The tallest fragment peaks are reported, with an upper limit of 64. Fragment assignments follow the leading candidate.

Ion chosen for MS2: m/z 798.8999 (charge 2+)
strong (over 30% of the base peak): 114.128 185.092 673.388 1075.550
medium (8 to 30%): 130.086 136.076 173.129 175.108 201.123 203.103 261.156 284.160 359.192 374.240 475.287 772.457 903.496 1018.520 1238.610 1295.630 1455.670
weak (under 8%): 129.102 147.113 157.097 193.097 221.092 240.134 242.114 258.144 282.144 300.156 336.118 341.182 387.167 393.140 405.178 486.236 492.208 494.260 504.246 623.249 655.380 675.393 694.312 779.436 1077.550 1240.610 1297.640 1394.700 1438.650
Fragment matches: 147.113 [y1 +K], 261.156 [y3 +GG], 374.240 [y4 +I], 475.287 [y5 +T], 673.388 [y7 +PT], 772.457 [y8 +V], 903.496 [y9 +M], 1018.520 [y10 +D], 1075.550 [y11 +G], 1238.610 [y12 +Y], 1295.630 [y13 +G], 1394.700 [y14 +V], 203.103 [b2 +TT], 359.192 [b4 +VG], 129.102 [y1-18], 130.086 [y1-17], 655.380 [y7-18], 185.092 [b2-18], 284.160 [b3-18], 341.182 [b4-18], 504.246 [b5-18], 175.108 [a2], 157.097 [internal VG], 173.129 [internal TV-28], 193.097 [internal GY-28], 201.123 [internal TV], 221.092 [internal GY], 240.134 [internal TVG-18], 258.144 [internal TVG], 282.144 [internal PTT-18], 300.156 [internal PTT], 336.118 [internal YGD], 393.140 [internal GYGD], 136.076 [imm(Y)]
Interpretation: TTVGYGDMVPTTIGGK
Certainty: 99%
Modifications: none
Elemental formula: C69H113N17O24S
Precursor mass error: -0.8 ppm
Backbone bonds with an ion: 12 of 15
Organism: Mus musculus
Precursor neutral mass: 1595.785 Da
Cleavage: one end was not made by the enzyme
Order taken from the database: P10-T11

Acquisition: The sample originates from Mus musculus. Protein cleavage by trypsin. The measurements were made on Q Exactive.